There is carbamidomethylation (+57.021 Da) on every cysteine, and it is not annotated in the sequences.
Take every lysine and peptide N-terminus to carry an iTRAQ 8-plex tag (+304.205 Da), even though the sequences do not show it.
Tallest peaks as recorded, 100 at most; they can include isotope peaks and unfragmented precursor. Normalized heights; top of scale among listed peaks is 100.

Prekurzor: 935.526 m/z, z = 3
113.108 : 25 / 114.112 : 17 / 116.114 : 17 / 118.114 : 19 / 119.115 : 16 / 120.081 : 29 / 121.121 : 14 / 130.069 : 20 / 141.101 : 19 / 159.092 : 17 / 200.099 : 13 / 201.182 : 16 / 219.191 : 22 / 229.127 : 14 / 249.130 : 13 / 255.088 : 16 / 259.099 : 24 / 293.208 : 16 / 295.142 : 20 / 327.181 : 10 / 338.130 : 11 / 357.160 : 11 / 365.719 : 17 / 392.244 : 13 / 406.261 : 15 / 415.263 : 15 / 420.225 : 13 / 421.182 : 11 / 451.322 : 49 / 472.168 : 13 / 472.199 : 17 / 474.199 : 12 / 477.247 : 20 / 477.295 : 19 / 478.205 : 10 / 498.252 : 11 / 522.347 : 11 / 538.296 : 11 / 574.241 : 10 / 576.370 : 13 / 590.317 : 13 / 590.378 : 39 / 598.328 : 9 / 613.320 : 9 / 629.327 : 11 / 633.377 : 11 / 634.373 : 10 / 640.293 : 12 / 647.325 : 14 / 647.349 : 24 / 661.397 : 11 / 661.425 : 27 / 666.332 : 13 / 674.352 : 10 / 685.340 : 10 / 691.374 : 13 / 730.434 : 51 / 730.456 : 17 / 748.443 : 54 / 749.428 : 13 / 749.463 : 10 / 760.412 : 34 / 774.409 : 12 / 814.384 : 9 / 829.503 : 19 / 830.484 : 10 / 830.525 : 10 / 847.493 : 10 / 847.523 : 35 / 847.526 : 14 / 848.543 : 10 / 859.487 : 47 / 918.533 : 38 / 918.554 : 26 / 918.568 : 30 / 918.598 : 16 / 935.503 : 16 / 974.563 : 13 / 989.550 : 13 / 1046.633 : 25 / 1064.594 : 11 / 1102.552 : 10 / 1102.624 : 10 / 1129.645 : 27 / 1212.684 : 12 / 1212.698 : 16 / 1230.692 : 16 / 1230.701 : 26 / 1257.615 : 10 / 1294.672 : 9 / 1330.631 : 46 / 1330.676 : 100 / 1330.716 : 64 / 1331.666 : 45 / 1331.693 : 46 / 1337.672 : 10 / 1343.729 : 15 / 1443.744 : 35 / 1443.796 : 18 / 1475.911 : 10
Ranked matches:
1) TALASVAQTTIIPMQDVLGLGSSAR (confidence 99%)
Formula: C114[13C]7H210N33[15N]O39S; Matched intensity: 39%; Bonds covered: 15 of 24; Stretches of unproven order: T9-I11, P13-D16, V17-L18, S22-R25
Assigned peaks:
| m/z | ion |
|---|---|
| 113.11 | reporter |
| 114.11 | reporter |
| 116.11 | reporter |
| 118.11 | reporter |
| 119.12 | reporter |
| 121.12 | reporter |
| 229.13 | y2-NH3 |
| 357.16 | internal PMQ |
| 406.26 | b1 |
| 420.23 | y4 |
| 474.20 | internal MQDV |
| 477.25 | y5 |
| 477.30 | b2 |
| 590.32 | y6 |
| 590.38 | b3 |
| 629.33 | y7-H2O |
| 647.35 | y7 |
| 661.43 | b4 |
| 730.43 | b5-H2O |
| 748.44 | b5 |
| 829.50 | b6-H2O |
| 847.52 | b6 |
| 859.49 | y9 |
| 918.55 | b7 |
| 1046.63 | b8 |
| 1129.65 | b9-H2O |
| 1230.70 | b10-H2O |
| 1330.68 | y13 |
| 1443.74 | y14 |

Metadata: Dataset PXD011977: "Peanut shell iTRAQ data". This one is from Arachis hypogaea. Conditions of this sample: run type: fraction series; material: shell; extract: high-pH reversed-phase peptide fraction; itraq channels: mixed treatment conditions. Cleavage enzyme: trypsin. Measured on TripleTOF 5600.